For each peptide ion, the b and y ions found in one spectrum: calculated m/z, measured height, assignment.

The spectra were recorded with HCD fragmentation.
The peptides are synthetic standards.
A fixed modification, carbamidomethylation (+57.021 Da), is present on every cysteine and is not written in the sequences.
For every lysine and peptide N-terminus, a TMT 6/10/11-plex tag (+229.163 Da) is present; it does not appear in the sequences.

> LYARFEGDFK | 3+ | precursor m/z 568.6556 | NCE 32
591.3113[9999] (b8++)
523.3442[7001] (y2+)
695.3926[3000] (y4+)
505.2870[2666] (b6++)
367.2315[2333] (b4++)
376.2757[1999] (y1+)
681.3562[1666] (y9++)
506.3176[1333] (b2+)
343.2543[1000] (b1+)
577.3547[666] (b3+)
638.3711[666] (y3+)
824.4351[666] (y5+)
971.5035[666] (y6+)
262.1757[333] (y2++)
599.8245[333] (y8++)

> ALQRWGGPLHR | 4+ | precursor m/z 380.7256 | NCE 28
499.7903[9999] (b7++)
312.1779[2800] (y2+)
425.2619[1300] (y3+)
175.1190[800] (y1+)
471.2796[700] (b6++)
156.5926[500] (y2++)
261.6610[400] (y4++)
604.8587[400] (b9++)
301.2073[300] (b1+)
349.7292[200] (b4++)
414.2914[200] (b2+)
522.3147[200] (y4+)
548.3167[200] (b8++)
610.3440[100] (y10++)

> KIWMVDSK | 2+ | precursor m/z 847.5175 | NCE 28
463.3078[9999] (y2+)
587.4281[6298] (b1+)
1231.7273[6298] (b6+)
994.5229[2900] (y6+)
700.5121[2800] (b2+)
1107.6069[2600] (y7+)
886.5915[2300] (b3+)
1017.6320[2300] (b4+)
578.3347[1800] (y3+)
808.4436[1800] (y5+)
1116.7004[1600] (b5+)
677.4031[1500] (y4+)
376.2757[1400] (y1+)
616.3673[1000] (b6++)
1318.7594[600] (b7+)
509.3196[300] (b4++)
558.8538[200] (b5++)
659.8833[100] (b7++)

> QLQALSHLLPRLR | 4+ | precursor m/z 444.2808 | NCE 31
496.3116[9999] (y8++)
444.3041[7797] (y3+)
588.3722[7797] (y10++)
358.2288[6401] (b1+)
471.3128[5200] (b2+)
552.8536[4699] (y9++)
670.4086[3100] (b4+)
599.3714[2800] (b3+)
452.7956[2700] (y7++)
175.1190[1500] (y1+)
384.2661[1500] (y6++)
302.1995[1400] (y7+++)
652.4015[1100] (y11++)
331.2102[1000] (y8+++)
541.3569[900] (y4+)
654.4410[800] (y5+)
368.9048[600] (y9+++)
767.5250[600] (y6+)
288.2030[400] (y2+)
327.7241[300] (y5++)
783.4926[300] (b5+)
870.5247[300] (b6+)
271.1821[200] (y4++)
392.5839[200] (y10+++)

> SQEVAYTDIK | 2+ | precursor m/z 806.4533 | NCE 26
489.3598[9999] (y2+)
1123.5469[8700] (b8+)
939.5349[3100] (y6+)
574.3034[2700] (b3+)
376.2757[2600] (y1+)
673.3718[2600] (b4+)
744.4089[2500] (b5+)
868.4977[1999] (y5+)
907.4723[1700] (b6+)
1038.6033[1700] (y7+)
705.4344[1600] (y4+)
1236.6310[1500] (b9+)
317.2022[1300] (b1+)
445.2608[1100] (b2+)
604.3867[1000] (y3+)
1167.6459[1000] (y8+)
1295.7045[900] (y9+)
1008.5200[800] (b7+)

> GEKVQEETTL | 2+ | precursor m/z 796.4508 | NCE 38
629.8558[9999] (b7++)
680.3796[5698] (b8++)
565.3345[5497] (b6++)
500.8132[3401] (b5++)
730.9035[1999] (b9++)
416.2343[1000] (b2+)
233.1496[900] (y2+)
773.4922[800] (b3+)
872.5605[700] (b4+)
1258.7043[600] (b7+)
1000.6191[500] (b5+)
1129.6617[500] (b6+)
1176.6674[400] (y8+)
287.1917[300] (b1+)
132.1019[100] (y1+)

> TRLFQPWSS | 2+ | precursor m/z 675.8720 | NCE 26
623.3507[9999] (b8++)
579.8347[8700] (b7++)
875.5300[5297] (b5+)
476.2140[3798] (y4+)
486.7950[2900] (b6++)
438.2687[2600] (b5++)
747.4715[1000] (b4+)
1158.6621[700] (b7+)
193.0819[500] (y2+)
604.2725[400] (y5+)
374.2394[300] (b4++)
600.4031[300] (b3+)
1020.5261[300] (y8+)
331.2179[200] (b1+)
379.1612[200] (y3+)

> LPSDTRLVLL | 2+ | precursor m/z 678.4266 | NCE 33
714.4872[9999] (y6+)
642.3660[9901] (b4+)
343.2543[8900] (b1+)
1013.5990[5898] (y9+)
612.8793[1700] (b9++)
344.2544[1500] (y3+)
556.3373[1200] (b8++)
450.2610[900] (b6++)
245.1860[500] (y2+)
506.8031[300] (b7++)
507.3031[300] (y9++)
527.3391[200] (b3+)
743.4137[200] (b5+)
440.3070[100] (b2+)
916.5462[100] (y8+)

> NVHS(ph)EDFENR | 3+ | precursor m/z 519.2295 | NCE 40
443.2816[9999] (b2+)
344.2131[7699] (b1+)
565.2729[4199] (y4+)
289.1619[3999] (y2+)
680.2998[2400] (y5+)
175.1190[2199] (y1+)
290.6739[1999] (b3++)
418.2045[1200] (y3+)
496.2078[900] (b6++)
809.3424[900] (y6+)
580.3405[700] (b3+)
374.1730[500] (b4++)

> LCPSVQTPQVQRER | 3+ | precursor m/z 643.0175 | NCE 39
175.1190[9999] (y1+)
503.2849[8857] (b2+)
687.3697[6572] (b4+)
456.7541[4284] (y7++)
786.4381[4284] (b5+)
343.2543[3427] (b1+)
712.8839[3427] (y12++)
912.5010[2571] (y7+)
914.4967[2571] (b6+)
792.8992[2285] (y13++)
571.3073[1714] (y9++)
876.9669[1714] (b13++)
304.1616[857] (y2+)
507.2780[857] (y8++)
812.4456[857] (b12++)
1015.5444[857] (b7+)
588.3212[571] (y4+)
664.3575[571] (y11++)
815.4482[571] (y6+)
1013.5486[571] (y8+)
294.6642[286] (y4++)

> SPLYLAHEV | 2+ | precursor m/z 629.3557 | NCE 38
874.5236[9999] (b6+)
690.4024[9599] (b4+)
803.4865[6899] (b5+)
527.3391[3999] (b3+)
384.1878[3401] (y3+)
317.2022[2900] (b1+)
506.2949[1600] (b7++)
570.8162[1200] (b8++)
455.2249[700] (y4+)
568.3090[200] (y5+)
118.0863[100] (y1+)
247.1288[100] (y2+)
941.5091[100] (y8+)